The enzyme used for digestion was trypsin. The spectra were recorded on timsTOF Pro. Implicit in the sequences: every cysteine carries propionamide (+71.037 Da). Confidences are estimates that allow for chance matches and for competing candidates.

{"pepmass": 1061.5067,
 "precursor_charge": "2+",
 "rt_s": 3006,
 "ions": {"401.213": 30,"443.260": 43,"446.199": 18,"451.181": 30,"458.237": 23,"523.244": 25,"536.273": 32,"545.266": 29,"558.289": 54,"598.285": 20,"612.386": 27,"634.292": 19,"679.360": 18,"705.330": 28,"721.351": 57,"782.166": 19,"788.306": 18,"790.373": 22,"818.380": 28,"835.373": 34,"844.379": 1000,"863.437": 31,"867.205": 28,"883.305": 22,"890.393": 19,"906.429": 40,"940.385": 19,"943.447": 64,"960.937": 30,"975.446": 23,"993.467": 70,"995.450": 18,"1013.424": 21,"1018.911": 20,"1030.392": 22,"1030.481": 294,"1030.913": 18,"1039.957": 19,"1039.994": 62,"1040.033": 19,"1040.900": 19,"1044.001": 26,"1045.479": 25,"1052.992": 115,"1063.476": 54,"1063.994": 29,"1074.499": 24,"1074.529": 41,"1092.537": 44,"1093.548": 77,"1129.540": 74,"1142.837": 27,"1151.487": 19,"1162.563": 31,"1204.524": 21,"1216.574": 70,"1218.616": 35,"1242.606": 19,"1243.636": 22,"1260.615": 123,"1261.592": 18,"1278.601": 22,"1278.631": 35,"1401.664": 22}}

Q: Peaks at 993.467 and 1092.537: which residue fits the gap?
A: Observed difference: 99.070. Matching residue: valine (V). Residue mass: 99.068.

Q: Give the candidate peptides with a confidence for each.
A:
  ALR(+0.98)TDYNASVSVPDSSGPER 90%

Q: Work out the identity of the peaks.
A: [(401.213, "y3"), (458.237, "y4"), (545.266, "y5"), (844.379, "y8"), (943.447, "y9"), (1030.481, "y10"), (1129.540, "y11"), (1216.574, "y12"), (1401.664, "y14"), (443.260, "b4"), (558.289, "b5"), (721.351, "b6"), (906.429, "b8"), (993.467, "b9"), (1092.537, "b10"), (1278.631, "b12"), (960.937, "y18-NH3²⁺"), (818.380, "b7-NH3"), (975.446, "b9-H2O"), (1074.529, "b10-H2O"), (1260.615, "b12-H2O"), (1261.592, "b12-NH3"), (1052.992, "precursor-NH3²⁺")]

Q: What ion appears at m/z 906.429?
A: m/z 906.429 corresponds to b8, i.e. the first 8 residues (ALRTDYNA), charge 1+.